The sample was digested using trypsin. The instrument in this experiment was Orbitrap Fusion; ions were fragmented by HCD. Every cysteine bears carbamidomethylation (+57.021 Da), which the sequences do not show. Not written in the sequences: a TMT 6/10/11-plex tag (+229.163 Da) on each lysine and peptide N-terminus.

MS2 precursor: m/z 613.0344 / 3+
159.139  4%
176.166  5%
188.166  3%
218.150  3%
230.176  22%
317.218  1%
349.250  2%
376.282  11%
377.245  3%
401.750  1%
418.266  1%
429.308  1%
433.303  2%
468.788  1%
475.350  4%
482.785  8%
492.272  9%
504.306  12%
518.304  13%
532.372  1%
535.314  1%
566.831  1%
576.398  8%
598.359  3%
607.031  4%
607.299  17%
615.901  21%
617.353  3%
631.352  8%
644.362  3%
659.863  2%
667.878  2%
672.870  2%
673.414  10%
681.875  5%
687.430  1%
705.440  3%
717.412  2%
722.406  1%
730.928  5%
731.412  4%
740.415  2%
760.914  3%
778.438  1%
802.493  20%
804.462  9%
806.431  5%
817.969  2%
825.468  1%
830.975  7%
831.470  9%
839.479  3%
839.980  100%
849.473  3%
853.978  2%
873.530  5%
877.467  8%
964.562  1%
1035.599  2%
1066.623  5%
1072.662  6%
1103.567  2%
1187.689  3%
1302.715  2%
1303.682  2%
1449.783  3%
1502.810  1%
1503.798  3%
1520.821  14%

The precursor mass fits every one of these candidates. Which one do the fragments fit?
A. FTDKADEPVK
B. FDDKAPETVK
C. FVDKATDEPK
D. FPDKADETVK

Answer: B

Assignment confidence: 99%
Identified fragments: y7 2+ 615.901; y5 802.493; b3 607.299; b5 2+ 518.304; y1 376.282; y8 2+ 673.414; b2 492.272; b7 2+ 631.352; b4 2+ 482.785; y3 576.398; b8 2+ 681.875; y6 873.530; y9 2+ 730.928; precursor-H2O 3+ 607.031; y2 475.350; b9 2+ 731.412; b1 377.245; y4 705.440; b8-H2O 2+ 672.870; b5 1035.599; a1 349.250; b9-H2O 2+ 722.406; b4 964.562; b6 2+ 566.831; y5 2+ 401.750; y4-H2O 687.430